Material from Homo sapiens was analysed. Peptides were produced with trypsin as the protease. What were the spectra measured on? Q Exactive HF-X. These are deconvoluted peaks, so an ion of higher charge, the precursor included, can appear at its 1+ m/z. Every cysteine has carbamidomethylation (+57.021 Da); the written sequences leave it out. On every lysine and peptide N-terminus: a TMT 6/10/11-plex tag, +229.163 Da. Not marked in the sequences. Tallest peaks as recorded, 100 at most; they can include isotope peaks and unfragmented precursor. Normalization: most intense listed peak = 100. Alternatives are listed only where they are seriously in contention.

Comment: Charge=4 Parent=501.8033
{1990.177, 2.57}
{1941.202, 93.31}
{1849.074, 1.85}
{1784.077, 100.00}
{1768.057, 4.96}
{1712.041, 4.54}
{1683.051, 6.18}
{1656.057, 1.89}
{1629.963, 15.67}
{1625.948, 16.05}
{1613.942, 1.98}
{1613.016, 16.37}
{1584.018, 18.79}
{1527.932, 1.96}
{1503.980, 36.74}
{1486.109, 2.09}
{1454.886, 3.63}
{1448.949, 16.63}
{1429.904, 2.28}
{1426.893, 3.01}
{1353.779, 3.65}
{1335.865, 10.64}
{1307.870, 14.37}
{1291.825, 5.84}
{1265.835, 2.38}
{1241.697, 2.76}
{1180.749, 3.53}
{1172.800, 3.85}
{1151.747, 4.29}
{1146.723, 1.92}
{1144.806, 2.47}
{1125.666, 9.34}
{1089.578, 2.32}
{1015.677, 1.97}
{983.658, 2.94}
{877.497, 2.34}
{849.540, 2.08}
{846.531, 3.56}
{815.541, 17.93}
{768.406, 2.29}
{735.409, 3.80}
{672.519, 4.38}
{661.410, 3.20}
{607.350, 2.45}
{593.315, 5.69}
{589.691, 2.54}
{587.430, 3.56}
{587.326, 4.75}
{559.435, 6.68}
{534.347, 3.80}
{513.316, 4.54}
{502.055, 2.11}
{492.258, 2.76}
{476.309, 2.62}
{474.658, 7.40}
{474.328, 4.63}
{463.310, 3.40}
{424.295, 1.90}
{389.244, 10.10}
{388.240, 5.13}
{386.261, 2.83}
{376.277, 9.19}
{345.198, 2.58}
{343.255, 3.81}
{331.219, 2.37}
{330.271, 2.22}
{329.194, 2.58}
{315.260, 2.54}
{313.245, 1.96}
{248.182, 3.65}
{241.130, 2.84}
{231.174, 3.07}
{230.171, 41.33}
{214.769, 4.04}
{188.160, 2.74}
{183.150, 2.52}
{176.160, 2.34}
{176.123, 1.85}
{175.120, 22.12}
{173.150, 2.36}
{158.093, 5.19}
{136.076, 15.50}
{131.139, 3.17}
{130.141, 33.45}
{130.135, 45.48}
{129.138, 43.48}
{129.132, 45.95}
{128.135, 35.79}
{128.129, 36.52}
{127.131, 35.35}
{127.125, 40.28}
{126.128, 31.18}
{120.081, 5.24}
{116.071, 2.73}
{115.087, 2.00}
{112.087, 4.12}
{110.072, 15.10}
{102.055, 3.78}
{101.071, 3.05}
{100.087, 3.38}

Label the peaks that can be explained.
[(175.12, "y1 +R"), (587.43, "b1 +K"), (815.54, "b3 +ID"), (1172.80, "b4 +K"), (1335.87, "b5 +Y"), (1448.95, "b6 +L"), (1683.05, "b8 +YA"), (158.09, "y1-NH3"), (329.19, "y3-CH4SO"), (492.26, "y4-CH4SO"), (768.41, "y6-CH4SO"), (1125.67, "y7-CH4SO"), (1353.78, "y9-CH4SO"), (559.44, "a1"), (672.52, "a2"), (1144.81, "a4"), (1307.87, "a5"), (112.09, "imm. R-NH3"), (136.08, "imm. Y"), (230.17, "tag ion"), (126.13, "reporter ion"), (127.13, "reporter ion"), (127.13, "reporter ion"), (128.13, "reporter ion"), (128.14, "reporter ion"), (129.13, "reporter ion"), (129.14, "reporter ion"), (130.14, "reporter ion"), (130.14, "reporter ion"), (131.14, "reporter ion"), (176.12, "y1 13C"), (231.17, "tag ion 13C")]

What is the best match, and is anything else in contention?
KIDKYLYAM[Oxidation]R
ID confidence: 99%

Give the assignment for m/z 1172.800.
Peak m/z 1172.800 -> b4: the first 4 residues (KIDK), charge 1+.

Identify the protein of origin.
Hexokinase-1 (HK1, P19367), residues 21 to 30.

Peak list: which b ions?
b1, b3, b4, b5, b6 and b8.